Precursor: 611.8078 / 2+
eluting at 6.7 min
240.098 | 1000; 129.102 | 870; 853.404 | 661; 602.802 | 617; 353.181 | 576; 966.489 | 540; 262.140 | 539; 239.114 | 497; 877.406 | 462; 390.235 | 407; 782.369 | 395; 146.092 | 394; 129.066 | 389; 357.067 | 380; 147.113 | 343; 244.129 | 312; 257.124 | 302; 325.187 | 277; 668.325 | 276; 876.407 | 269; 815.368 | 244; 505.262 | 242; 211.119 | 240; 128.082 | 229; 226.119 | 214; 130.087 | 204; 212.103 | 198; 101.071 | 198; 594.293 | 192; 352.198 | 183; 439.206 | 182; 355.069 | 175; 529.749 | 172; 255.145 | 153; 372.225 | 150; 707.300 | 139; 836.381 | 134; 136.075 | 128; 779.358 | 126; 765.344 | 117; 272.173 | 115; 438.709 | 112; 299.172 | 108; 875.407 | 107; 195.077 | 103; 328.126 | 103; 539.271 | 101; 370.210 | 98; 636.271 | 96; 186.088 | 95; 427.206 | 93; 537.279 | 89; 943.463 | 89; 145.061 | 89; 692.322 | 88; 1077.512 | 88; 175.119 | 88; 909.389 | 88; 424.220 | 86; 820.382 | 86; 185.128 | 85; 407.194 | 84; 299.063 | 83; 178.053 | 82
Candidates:
1. QQLANYDKDK (very high)
Modifications: none | Bonds covered: 8 of 9 | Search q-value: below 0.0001 | From protein: Dynein regulatory complex subunit 4 (DRC4, Q7XJ96) | Location: 294-303 | Organism: Chlamydomonas reinhardtii | Residues whose order the peaks leave open: none
Fragment matches:
101.071  a1
129.102  y1-H2O
130.087  y1-NH3
136.075  immonium Y
147.113  y1
185.128  internal LA
186.088  internal AN
239.114  b2-H2O
240.098  b2-NH3
244.129  y2-H2O
257.124  b2
262.140  y2
299.172  internal LAN
352.198  b3-H2O
353.181  b3-NH3
370.210  b3
372.225  y3-H2O
390.235  y3
407.194  internal YDK
424.220  b4-NH3
427.206  y7++
505.262  y4
529.749  b9-H2O++
537.279  b5-H2O
602.802  p-H2O++
668.325  y5
765.344  y6-NH3
782.369  y6
815.368  b7-H2O
836.381  y7-NH3
853.404  y7
943.463  b8-H2O
966.489  y8
1077.512  y9-NH3

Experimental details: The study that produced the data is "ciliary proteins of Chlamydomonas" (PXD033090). Sample from Chlamydomonas reinhardtii. Experimental condition: strain: 21gr (CC-1690, mt+); genotype: wild type; material: cilia. Digestion protease: trypsin. Fragmentation was carried out by HCD, with Q Exactive HF as the instrument.